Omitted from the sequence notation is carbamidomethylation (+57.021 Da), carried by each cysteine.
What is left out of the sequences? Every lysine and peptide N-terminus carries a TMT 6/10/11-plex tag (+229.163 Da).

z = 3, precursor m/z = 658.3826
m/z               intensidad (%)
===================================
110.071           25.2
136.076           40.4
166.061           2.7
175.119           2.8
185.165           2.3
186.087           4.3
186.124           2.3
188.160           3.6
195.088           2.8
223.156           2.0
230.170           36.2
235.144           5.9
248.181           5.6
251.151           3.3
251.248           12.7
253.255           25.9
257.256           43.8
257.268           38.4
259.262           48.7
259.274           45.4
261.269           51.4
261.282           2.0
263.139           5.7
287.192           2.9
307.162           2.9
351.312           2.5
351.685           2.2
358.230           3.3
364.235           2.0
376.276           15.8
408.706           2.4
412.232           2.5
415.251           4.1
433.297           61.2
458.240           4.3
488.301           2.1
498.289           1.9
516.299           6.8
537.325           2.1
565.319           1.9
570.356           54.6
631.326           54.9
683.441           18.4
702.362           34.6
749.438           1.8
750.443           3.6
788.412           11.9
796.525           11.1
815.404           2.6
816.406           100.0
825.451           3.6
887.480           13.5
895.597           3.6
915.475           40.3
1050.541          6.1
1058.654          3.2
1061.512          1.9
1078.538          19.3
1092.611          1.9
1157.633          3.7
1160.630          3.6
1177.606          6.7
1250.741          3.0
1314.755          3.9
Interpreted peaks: y1 +K at 376.276, y2 +G at 433.297, y3 +H at 570.356, y4 +L at 683.441, y5 +I at 796.525, y6 +V at 895.597, y7 +Y at 1058.654, b1 +G at 287.192, b2 +A at 358.230, b3 +G at 415.251, b4 +T at 516.299, b5 +D at 631.326, b6 +A at 702.362, b7 +N at 816.406, b8 +V at 915.475, b9 +Y at 1078.538, b10 +V at 1177.606, b4-H2O at 498.289, b9-NH3 at 1061.512, a4 at 488.301, a7 at 788.412, a8 at 887.480, a9 at 1050.541, internal-AN at 186.087, internal-HG at 195.088, internal-LH-CO at 223.156, internal-VY-CO at 235.144, internal-LH at 251.151, internal-VY at 263.139, internal-ILH at 364.235, imm(H) at 110.071, imm(Y) at 136.076, cleaved tag at 230.170
Interpretation: GAGTDANVYVILHGK - 0.99
Formula: C83[13C]8H147N21[15N]2O25
Backbone bonds with an ion: 14 of 14
Protein: Arachidonate 5-lipoxygenase (MGAL_10B062342, A0A8B6CA31)
Protein positions: 15-29
Residues whose order the peaks leave open: none

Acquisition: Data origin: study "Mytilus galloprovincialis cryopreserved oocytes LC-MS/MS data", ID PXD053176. Source species: Mytilus galloprovincialis. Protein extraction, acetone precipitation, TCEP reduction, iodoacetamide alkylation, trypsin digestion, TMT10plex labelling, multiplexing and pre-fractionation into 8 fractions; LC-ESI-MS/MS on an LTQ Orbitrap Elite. Sample conditions: material: oocytes; multiplexed conditions: seawater control, DMSO 1.5 M, ethylene glycol 1.5 M, each cryoprotectant with flash freezing or monitored slow freezing; fraction: 6. Proteins were digested with trypsin. Spectra were acquired on LTQ Orbitrap Elite.